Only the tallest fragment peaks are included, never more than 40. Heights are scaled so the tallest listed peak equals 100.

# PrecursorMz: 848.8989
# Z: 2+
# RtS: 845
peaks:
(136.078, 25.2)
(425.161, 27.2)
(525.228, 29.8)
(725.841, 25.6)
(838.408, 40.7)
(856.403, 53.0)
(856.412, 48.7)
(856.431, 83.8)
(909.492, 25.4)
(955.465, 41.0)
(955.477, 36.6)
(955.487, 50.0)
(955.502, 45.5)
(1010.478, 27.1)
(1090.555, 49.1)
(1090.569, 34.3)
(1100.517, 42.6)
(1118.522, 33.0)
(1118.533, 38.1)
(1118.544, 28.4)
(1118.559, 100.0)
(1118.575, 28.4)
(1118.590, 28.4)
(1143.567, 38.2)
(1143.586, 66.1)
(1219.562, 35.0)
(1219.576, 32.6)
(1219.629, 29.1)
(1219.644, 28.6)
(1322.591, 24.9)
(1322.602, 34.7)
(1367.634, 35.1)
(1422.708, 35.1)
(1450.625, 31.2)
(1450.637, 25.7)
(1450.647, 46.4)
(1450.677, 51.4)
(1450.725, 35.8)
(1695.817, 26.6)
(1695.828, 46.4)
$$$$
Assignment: ETVPRSGEVYTCQVE
Certainty: almost certain
Modifications: none
Theoretical neutral mass: 1695.7774 Da
Precursor error: +3.4 ppm
Cleavages seen: 7 of 14
Observed mass: 1695.783 Da
Residues the ladder does not order: E1-V3, P4-E8, V14-E15
Peaks accounted for:
136.08,imm. Y
725.84,b13++
838.41,b8-H2O
856.41,b8
955.49,b9
1090.56,a10
1100.52,b10-H2O
1118.54,b10
1219.58,b11
1322.60,b12
1367.63,y12
1450.68,b13

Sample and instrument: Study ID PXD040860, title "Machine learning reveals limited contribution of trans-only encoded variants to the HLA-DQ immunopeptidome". Biological source: Homo sapiens. Sample details: run type: fraction series; strain: IHW09052; material: HLA-homozygous B lymphoblastoid cells; medium: RPMI with 15% fetal bovine serum and sodium pyruvate; extract: HLA-DQ-bound peptides (SPVL3 antibody affinity eluate); fraction: RP-HPLC fraction 19. No enzymatic digestion preceded the measurement of these peptides. Measured on TripleTOF 5600.